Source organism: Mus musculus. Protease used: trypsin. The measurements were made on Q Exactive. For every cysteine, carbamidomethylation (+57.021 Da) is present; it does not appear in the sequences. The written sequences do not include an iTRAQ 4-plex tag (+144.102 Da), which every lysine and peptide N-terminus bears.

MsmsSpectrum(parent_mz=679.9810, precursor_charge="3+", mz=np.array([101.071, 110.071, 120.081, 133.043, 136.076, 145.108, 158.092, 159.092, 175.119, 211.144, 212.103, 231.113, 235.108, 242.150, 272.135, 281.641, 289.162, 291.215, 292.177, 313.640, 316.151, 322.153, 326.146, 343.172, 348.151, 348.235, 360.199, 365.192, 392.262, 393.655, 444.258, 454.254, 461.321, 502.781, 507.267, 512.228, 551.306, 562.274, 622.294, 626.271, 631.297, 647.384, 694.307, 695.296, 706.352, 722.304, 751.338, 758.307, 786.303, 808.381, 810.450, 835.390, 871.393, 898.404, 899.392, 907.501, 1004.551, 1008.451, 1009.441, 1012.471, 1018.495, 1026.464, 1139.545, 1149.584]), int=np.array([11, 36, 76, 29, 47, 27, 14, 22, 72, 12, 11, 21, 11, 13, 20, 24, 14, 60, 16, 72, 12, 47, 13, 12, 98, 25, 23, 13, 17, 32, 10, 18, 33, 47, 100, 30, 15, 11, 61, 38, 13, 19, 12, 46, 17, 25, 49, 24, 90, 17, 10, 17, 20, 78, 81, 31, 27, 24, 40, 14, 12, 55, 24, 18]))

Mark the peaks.
175.12 y1 | 289.16 y2 | 360.20 y3 | 507.27 y4 | 622.29 y5 | 751.34 y6 | 898.40 y7 | 1026.46 y8 | 1139.55 y9 | 365.19 b2 | 512.23 b3 | 626.27 b4 | 786.30 b5 | 899.39 b6 | 1012.47 b7 | 158.09 y1-NH3 | 272.14 y2-NH3 | 343.17 y3-NH3 | 1008.45 y8-H2O | 1009.44 y8-NH3 | 562.27 b4-CH4SO | 722.30 b5-CH4SO | 835.39 b6-CH4SO | 758.31 a5 | 871.39 a6 | 242.15 int(IQ) | 101.07 imm. Q | 120.08 imm. F | 133.04 imm. C(cam) | 136.08 imm. Y | 145.11 tag ion

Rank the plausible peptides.
YGM(+15.99)NCLIQFEDFANR - 0.99

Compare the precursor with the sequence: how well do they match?
We calculate m/z 679.9808, so the error is +0.3 ppm.

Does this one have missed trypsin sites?
None.

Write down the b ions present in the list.
b2, b3, b4, b5, b6 and b7.